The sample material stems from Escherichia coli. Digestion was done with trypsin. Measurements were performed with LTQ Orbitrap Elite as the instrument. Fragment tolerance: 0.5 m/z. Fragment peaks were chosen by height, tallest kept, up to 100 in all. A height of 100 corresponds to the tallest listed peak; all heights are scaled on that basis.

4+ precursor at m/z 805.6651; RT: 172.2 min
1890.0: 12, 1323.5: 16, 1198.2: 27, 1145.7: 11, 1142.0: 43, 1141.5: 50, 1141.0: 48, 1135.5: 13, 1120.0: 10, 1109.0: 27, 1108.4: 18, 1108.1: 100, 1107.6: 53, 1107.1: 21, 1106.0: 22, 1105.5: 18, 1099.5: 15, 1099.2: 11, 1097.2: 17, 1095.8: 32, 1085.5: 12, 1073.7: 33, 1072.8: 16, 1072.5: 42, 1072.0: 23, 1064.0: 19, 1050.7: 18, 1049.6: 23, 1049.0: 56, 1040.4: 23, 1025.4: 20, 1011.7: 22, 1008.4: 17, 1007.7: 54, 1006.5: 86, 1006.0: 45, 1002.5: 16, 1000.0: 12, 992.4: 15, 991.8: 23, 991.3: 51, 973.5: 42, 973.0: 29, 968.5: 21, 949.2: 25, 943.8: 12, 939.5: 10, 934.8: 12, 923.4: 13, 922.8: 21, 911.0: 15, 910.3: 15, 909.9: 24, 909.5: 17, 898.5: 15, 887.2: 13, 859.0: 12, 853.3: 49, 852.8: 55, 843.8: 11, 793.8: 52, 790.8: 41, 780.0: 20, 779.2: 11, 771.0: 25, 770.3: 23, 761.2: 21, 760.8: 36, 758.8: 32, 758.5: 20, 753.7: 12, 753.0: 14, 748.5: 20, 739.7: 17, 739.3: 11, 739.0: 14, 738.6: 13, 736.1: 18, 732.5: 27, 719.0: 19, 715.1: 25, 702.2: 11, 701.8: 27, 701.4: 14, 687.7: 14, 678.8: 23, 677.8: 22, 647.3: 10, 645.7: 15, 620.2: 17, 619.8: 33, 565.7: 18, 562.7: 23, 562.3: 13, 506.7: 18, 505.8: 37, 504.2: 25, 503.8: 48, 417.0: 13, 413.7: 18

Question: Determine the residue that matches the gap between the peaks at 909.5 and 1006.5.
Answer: Measured gap 97.0 versus residue mass 97.1: a match to proline (P).

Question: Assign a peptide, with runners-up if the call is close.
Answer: GSERSPVLLALDYNPTGDKEAPVYAC[+57.0215]LVGK
P(correct): 99%

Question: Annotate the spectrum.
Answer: 413.7 -> b8^2; 503.8 -> y9^2; 505.8 -> b10^2; 562.3 -> b11^2; 619.8 -> b12^2; 647.3 -> y6; 701.4 -> b13^2; 739.0 -> b21^3; 758.8 -> b14^2; 761.2 -> y21^3; 852.8 -> y16^2; 909.5 -> y8; 939.5 -> b9; 943.8 -> b18^2; 973.5 -> b27^3; 991.3 -> y18^2; 1006.5 -> y9; 1049.0 -> y19^2; 1072.5 -> b20^2; 1106.0 -> y20^2; 1107.6 -> b21^2; 1141.5 -> y21^2